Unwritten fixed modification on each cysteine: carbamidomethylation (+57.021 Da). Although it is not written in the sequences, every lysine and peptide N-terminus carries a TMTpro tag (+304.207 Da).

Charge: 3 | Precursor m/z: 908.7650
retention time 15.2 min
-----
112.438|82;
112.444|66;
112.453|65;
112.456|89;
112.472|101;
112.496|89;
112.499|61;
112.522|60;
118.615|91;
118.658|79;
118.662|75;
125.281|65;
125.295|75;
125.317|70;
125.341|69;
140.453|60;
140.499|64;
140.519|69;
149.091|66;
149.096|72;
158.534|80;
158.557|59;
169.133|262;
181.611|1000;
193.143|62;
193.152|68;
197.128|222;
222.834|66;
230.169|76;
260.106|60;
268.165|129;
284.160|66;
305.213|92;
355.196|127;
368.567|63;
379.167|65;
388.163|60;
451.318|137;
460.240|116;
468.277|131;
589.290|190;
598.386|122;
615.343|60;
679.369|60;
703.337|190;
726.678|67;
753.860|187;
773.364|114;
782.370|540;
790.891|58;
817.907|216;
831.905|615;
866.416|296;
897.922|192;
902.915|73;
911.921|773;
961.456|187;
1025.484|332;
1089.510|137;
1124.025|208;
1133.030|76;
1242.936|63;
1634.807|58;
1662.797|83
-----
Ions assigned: 169.133 int. PV-28, 197.128 int. PV, 260.106 int. VC, 268.165 int. PVA, 284.160 int. SPV, 305.213 tag ion, 355.196 int. SPVA, 388.163 int. CVQ, 460.240 y5, 589.290 b8^2, 703.337 b10^2, 753.860 b11^2, 773.364 b12-18^2, 782.370 b12^2, 831.905 b13^2, 902.915 b14-18^2, 911.921 b14^2, 961.456 b15^2, 1025.484 b16^2, 1089.510 b17^2, 1124.025 b18-18^2, 1133.030 b18^2, 1634.807 a13, 1662.797 b13
ID: QGADREESPMTGVCVQQSPVASS
Confidence in the match: fairly high, 90%
Calculated mass: 2723.2815 Da | Precursor mass error: -3.1 ppm | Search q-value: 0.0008 | Protein match: Dual specificity tyrosine-phosphorylation-regulated kinase 1A (DYRK1A, Q13627) | Organism: Homo sapiens | Measured neutral mass: 2723.273 Da | Residues whose order the peaks leave open: Q1-S8, P9-M10, P19-S23

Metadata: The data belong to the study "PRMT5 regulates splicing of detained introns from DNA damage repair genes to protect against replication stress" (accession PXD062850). Source species: Homo sapiens. Conditions of this sample: material: Merkel cell carcinoma cells. Digestion was done with trypsin. Spectra were recorded on Orbitrap Eclipse using HCD fragmentation.